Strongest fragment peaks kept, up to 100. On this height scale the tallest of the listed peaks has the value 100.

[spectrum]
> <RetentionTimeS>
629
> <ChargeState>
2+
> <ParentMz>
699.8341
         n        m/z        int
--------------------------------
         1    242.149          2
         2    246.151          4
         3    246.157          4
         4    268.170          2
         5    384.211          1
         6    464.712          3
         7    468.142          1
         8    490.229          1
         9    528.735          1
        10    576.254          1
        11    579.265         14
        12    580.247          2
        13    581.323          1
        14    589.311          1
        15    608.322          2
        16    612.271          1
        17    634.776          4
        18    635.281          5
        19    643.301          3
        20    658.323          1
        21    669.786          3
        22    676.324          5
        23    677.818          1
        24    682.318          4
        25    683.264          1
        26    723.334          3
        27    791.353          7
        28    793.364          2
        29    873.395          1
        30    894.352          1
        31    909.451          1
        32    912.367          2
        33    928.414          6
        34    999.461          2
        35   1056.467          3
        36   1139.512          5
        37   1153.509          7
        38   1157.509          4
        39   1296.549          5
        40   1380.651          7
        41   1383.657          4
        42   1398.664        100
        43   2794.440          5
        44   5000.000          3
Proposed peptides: {"IQTGAHDSVEDAR": "very strong"}
Modified residues: none | Formula: C56H91N19O23 | Share of listed intensity explained: 77% | Measured neutral mass: 1397.654 Da | Order not fixed by the main ion series: S8-V9, E10-D11, A12-R13
Matched peaks:
246.157: y(2) +AR
490.229: y(4) +ED
676.324: y(6) +SV
791.353: y(7) +D
928.414: y(8) +H
464.712: y(8)^2+
999.461: y(9) +A
1056.467: y(10) +G
528.735: y(10)^2+
1157.509: y(11) +T
579.265: y(11)^2+
643.301: y(12)^2+ +Q
242.149: b(2) +IQ
608.322: b(6)
723.334: b(7) +D
909.451: b(9) +SV
1153.509: b(11) +ED
658.323: y(6)-H2O
1139.512: y(11)-H2O
634.776: y(12)-NH3^2+
1398.664: precursor
635.281: y(12)-NH3^2+ isotope

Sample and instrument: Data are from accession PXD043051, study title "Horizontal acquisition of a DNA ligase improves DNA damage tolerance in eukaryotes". Organism(s): Adineta vaga. Experimental condition: material: whole animal soluble protein extract. The enzyme used for digestion was trypsin. Source instrument: timsTOF Pro.